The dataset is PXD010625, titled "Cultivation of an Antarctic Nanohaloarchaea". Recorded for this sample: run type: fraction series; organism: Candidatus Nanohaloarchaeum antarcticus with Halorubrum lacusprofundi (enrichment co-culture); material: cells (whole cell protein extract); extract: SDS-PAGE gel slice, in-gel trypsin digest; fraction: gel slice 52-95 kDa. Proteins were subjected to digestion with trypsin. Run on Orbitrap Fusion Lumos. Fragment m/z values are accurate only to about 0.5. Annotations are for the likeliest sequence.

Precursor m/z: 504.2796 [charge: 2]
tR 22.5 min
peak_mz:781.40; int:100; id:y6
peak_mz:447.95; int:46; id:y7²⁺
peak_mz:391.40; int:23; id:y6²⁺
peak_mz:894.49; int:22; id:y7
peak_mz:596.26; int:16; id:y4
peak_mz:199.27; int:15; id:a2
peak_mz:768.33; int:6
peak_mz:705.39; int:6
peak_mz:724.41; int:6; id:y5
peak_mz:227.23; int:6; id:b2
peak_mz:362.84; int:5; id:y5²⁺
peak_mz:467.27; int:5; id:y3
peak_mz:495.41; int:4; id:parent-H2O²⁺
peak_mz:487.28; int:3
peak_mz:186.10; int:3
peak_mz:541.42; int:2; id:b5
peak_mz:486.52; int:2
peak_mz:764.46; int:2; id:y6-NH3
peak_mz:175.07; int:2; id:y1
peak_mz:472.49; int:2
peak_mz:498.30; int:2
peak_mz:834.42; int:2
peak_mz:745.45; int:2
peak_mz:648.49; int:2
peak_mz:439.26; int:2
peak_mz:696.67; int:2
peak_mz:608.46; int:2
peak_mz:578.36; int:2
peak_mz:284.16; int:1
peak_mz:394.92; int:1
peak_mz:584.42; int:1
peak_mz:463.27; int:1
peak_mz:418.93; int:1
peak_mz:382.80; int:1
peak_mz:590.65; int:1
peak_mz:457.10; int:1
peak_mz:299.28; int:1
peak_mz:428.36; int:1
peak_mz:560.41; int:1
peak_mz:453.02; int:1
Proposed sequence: ILGKEYER
Probability correct: 0.99
Modifications: none
Theoretical neutral mass: 1006.5447 Da
Cleavages seen: 6 of 7
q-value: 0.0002